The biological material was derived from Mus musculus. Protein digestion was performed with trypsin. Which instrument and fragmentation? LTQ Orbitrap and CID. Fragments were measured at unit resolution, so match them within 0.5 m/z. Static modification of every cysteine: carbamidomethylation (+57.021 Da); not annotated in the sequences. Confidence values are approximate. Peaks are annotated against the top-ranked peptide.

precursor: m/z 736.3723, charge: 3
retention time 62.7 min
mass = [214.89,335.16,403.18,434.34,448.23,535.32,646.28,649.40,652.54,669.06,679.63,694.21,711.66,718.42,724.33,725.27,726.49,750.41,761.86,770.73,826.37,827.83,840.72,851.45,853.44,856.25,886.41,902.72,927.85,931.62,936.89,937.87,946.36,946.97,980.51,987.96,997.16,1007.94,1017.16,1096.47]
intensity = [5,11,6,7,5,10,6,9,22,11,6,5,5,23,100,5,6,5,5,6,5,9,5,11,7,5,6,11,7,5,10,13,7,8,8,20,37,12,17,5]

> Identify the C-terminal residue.
Arginine [R].

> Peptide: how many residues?
20 residues in total.

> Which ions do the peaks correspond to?
y2+ at 335.16 | y3+ at 448.23 | y4+ at 535.32 | y5+ at 649.40 | y6+ at 750.41 | y7+ at 851.45 | y8+ at 980.51 | y18++ at 997.16 | b4+ at 403.18 | b18++ at 936.89 | b19++ at 1017.16 | y18-H2O++ at 987.96

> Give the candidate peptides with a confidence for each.
1. TLTSPLDLAMALETTNSLCR 99%

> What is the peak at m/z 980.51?
m/z 980.51, ion y8+, the last 8 residues (ETTNSLCR), charge 1+.

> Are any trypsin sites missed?
Count: 0.

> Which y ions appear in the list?
y2, y3, y4, y5, y6, y7, y8 and y18.